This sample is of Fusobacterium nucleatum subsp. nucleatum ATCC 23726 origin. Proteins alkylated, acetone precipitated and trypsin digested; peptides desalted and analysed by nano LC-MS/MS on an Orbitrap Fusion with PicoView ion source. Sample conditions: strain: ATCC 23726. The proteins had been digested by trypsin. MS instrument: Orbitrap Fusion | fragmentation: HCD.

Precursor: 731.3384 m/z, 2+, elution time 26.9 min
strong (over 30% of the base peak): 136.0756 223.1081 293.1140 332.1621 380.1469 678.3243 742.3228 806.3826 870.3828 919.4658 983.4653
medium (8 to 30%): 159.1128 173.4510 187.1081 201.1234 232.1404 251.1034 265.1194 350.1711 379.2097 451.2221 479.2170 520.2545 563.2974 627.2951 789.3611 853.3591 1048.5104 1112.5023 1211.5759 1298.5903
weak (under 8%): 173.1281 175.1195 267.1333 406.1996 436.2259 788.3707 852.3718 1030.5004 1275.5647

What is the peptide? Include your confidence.
VSYEIQDTM[Oxidation]FGR (confidence 99%)

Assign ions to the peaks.
y1 175.1195, y2 232.1404, y3 379.2097, y5 627.2951, y6 742.3228, y7 870.3828, y8 983.4653, y9 1112.5023, y10 1275.5647, b2 187.1081, b3 350.1711, b4 479.2170, y5-CH4SO 563.2974, y6-CH4SO 678.3243, y7-CH4SO 806.3826, y7-H2O 852.3718, y7-NH3 853.3591, y8-CH4SO 919.4658, y9-CH4SO 1048.5104, y10-CH4SO 1211.5759, b3-H2O 332.1621, a2 159.1128, a4 451.2221, int SY-CO 223.1081, int SY 251.1034, int YE-CO 265.1194, int YE 293.1140, int SYE 380.1469, int YEI 406.1996, imm. Y 136.0756

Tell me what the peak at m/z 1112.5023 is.
m/z 1112.5023 is y9: the last 9 residues (EIQDTMFGR), charge 1+.

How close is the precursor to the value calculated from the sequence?
The mass error is +1.1 ppm, as the calculated m/z is 731.3376.

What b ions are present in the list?
b2, b3 and b4.

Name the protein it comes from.
DNA-directed RNA polymerase subunit alpha (rpoA, Q8RE44), residues 178 to 189.